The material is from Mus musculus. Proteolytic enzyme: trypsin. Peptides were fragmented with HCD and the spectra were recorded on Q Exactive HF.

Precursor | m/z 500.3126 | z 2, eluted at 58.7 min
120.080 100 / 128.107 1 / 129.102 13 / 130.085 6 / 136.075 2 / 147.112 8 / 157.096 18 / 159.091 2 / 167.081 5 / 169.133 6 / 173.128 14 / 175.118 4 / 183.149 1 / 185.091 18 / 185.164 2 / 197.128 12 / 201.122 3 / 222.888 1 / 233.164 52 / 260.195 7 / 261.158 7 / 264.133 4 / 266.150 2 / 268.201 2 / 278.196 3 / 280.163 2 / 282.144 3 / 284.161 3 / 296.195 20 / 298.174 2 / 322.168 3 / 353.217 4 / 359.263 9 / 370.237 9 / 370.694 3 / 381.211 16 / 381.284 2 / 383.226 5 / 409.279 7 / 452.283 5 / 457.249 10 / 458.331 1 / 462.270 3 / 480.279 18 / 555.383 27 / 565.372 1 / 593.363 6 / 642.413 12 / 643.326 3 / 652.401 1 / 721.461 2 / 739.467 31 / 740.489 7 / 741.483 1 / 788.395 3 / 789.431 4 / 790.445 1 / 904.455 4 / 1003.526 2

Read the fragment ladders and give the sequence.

Neutral precursor mass: 998.611 Da, from m/z 500.3126 at charge 2+.

Start at 19.018 (water plus a proton) and follow the y series from the C-terminus:
y1 147.112: +128.094 = K
y2 260.195: +113.083 = L/I
y3 359.263: +99.068 = V
y4 458.331: +99.068 = V
y5 555.383: +97.052 = P
y6 642.413: +87.030 = S
y7 739.467: +97.054 = P
Final y -> MH+: 260.15 = possibly F + L/I

The steps fix {260.15}PSPVVLK, where a mass stands for residues that they leave open. L stands for leucine or isoleucine, which have the same mass.

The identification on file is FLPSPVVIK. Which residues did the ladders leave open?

260.15 Da is FL, whose residues add up to 260.152.
The peptide's calculated mass is 998.616 Da.

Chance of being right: 0.99
Fragment assignments: 147.112 y1, 260.195 y2, 359.263 y3, 458.331 y4, 555.383 y5, 278.196 y5^2, 642.413 y6, 739.467 y7, 370.237 y7^2, 261.158 b2, 129.102 y1-H2O, 130.085 y1-NH3, 721.461 y7-H2O, 233.164 a2, 157.096 int. PS-CO, 167.081 int. PS-H2O, 169.133 int. PV-CO, 185.091 int. PS, 197.128 int. PV, 264.133 int. PSP-H2O, 266.150 int. SPV-H2O, 282.144 int. PSP, 284.161 int. SPV, 296.195 int. PVV, 381.211 int. PSPV, 383.226 int. SPVV, 409.279 int. PVVI, 480.279 int. PSPVV, 593.363 int. PSPVVI, 120.080 F immonium
Probable second peptide in the scan: SIPSLVDGFKPGQR (3+), giving 175.118 y1, 201.122 b2, 298.174 b3, 457.249 y4, 789.431 y7, 904.455 y8, 1003.526 y9